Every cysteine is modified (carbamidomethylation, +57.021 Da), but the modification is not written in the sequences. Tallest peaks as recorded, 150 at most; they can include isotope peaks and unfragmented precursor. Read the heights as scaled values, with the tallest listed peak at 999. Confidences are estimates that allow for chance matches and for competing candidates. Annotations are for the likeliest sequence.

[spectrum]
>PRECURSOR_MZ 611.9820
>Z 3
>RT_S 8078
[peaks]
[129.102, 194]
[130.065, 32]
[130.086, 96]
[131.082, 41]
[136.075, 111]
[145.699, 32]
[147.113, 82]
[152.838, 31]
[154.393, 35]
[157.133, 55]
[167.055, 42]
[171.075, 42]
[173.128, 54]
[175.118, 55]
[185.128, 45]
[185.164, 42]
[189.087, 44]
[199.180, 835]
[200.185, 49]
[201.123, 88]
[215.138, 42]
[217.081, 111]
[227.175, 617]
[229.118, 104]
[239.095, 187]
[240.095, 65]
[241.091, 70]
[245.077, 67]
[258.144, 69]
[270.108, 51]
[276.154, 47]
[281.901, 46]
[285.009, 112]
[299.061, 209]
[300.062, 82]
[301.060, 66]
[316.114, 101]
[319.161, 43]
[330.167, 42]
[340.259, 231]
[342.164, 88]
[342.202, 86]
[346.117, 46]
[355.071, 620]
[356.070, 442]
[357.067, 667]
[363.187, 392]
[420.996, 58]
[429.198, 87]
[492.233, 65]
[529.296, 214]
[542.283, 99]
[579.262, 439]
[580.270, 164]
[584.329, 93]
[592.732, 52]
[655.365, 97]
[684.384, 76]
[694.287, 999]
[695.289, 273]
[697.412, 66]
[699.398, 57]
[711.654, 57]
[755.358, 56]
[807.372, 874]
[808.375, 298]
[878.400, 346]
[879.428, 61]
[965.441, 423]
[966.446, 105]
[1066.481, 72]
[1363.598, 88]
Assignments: y1 +K 147.113, y2 +E 276.154, y3 +S 363.187, y4 +E 492.233, y5 +S 579.262, y6 +D 694.287, y7 +L 807.372, y8 +A 878.400, y9 +S 965.441, y10 +T 1066.481, b2 +IL 227.175, b3 +L 340.259, b6 +LDE 697.412, y1-18 129.102, y1-17 130.086, y2-18 258.144, y13-18 1363.598, a2 199.180, internal-AL-28 157.133, internal-TS-18 171.075, internal-AL 185.128, internal-TS 189.087, internal-LD-28 201.123, internal-SE 217.081, internal-LD 229.118, internal-DE 245.077, internal-DEA 316.114, internal-LLD 342.202, internal-LDEA 429.198, a2 isotope 200.185, y5 isotope 580.270, y6 isotope 695.289, y7 isotope 808.375, y9 isotope 966.446
Top hit: ILLLDEATSALDSESEK (99%)
Calculated mass: 1832.9255 Da
Error: -0.7 ppm
Matched intensity: 64%
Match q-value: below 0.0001
Precursor neutral mass: 1832.924 Da
Stretches of unproven order: L4-E6

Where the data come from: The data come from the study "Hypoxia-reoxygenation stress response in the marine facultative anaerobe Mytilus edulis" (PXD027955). The specimen is from Mytilus edulis. Sample conditions: material: digestive gland mitochondria; extract: phosphoprotein enrichment; treatment: hypoxia-reoxygenation (10 min anoxia, 15 min reoxygenation). Digest: trypsin. Measured on Q Exactive.